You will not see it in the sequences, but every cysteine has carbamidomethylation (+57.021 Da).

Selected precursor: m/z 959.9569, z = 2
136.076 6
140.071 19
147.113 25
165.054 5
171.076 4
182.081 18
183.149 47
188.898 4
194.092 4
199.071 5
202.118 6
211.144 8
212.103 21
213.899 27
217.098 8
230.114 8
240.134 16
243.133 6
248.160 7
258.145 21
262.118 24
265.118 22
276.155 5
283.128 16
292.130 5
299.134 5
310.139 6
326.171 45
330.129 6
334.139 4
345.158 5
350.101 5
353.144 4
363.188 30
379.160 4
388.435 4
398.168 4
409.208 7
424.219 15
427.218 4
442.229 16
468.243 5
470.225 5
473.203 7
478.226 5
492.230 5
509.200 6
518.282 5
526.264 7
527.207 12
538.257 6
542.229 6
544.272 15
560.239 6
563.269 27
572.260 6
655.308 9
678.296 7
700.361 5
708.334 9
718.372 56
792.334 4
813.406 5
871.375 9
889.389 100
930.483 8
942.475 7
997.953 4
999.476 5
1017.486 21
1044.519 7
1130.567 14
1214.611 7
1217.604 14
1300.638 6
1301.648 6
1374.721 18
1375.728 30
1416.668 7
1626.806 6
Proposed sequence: QTPIDM[+15.9949]SLKPNDAESEK
ID confidence: confident, 99%
Alternative assignments: nothing close
PTMs: oxidation on M6 | Matched intensity: 43% | From protein: Pyruvate decarboxylase isozyme 1 (PDC1, P06169) | Location: 182-198 | Precursor neutral mass: 1917.899 Da | Peptide ends: one end was not made by the enzyme | Order not shown by the fragments: Q1-T2, P3-M6
Ions assigned:
y1: 147.113
a2: 202.118
b2-H2O: 212.103
b2: 230.114
y2-H2O: 258.145
y2: 276.155
b3-NH3: 310.139
int(PID): 326.171
int(DM[+15.9949]S): 350.101
y3: 363.188
int(PNDA): 398.168
int(TPID): 427.218
int(PIDM[+15.9949]): 473.203
y4: 492.230
int(PNDAE): 527.207
b5-NH3: 538.257
int(PIDM[+15.9949]S): 560.239
y5: 563.269
y6: 678.296
y7: 792.334
y8-H2O: 871.375
y8: 889.389
y9-H2O: 999.476
y9: 1017.486
y10: 1130.567
y11: 1217.604
y12-CH4SO: 1300.638
y12-CH4SO 13C: 1301.648

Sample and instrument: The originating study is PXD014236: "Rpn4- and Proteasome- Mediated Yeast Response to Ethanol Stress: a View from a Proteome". The specimen is from Saccharomyces cerevisiae. Sample conditions: medium: YPD. Digestion enzyme: trypsin. Note that the instrument was Q Exactive HF.